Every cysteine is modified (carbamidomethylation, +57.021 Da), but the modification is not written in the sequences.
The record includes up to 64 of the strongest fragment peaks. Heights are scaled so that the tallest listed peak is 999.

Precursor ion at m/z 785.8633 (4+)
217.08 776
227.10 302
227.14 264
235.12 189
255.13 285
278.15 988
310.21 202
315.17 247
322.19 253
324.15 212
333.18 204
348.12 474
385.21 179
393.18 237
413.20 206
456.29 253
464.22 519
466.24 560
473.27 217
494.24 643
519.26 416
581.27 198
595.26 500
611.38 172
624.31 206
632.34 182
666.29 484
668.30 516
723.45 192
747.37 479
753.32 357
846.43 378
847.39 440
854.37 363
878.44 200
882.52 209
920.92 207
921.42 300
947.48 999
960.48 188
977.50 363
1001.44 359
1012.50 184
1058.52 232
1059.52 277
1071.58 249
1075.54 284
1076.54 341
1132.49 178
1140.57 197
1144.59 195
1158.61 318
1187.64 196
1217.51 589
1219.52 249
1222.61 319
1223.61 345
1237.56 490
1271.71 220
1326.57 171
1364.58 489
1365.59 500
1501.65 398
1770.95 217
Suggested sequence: SSGDLAHPLVYCPELHFSEFTSAMADMK
Posterior probability: 99%
Not ruled out: none
Mods: only the fixed ones
Chemical formula: C138H206N34O44S3
Mass error: +4.8 ppm
Explained intensity: 39%
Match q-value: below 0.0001
Measured neutral mass: 3139.424 Da
Order not fixed by the main ion series: S1-H7, P8-L9, P13-L15, S18-E19, M27-K28
Peak annotations:
278.15: y2
310.21: internal PLV
322.19: internal LAH
393.18: y3
464.22: y4
473.27: internal PLVY
595.26: y5
624.31: internal PELHF
666.29: y6
668.30: b7
753.32: y7
854.37: y8
878.44: b9
920.92: y16(2+)
921.42: y16(2+) M+1
977.50: b10
1001.44: y9
1140.57: b11
1217.51: y11
1364.58: y12
1365.59: y12 M+1
1501.65: y13
Apparently also in the isolation window: TDMFQTVDLWEGK, charge 2, m/z 785.37; its peaks: b2 217.08, y3 333.18, b3 348.12, y4 519.26, y5 632.34, y6 747.37, y7 846.43, y8 947.48, y9 1075.54, y10 1222.61

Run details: organism=Dicentrarchus labrax. Sample details: material: liver; time: 85 days of feeding. Protease: trypsin. Instrument of acquisition: Q Exactive.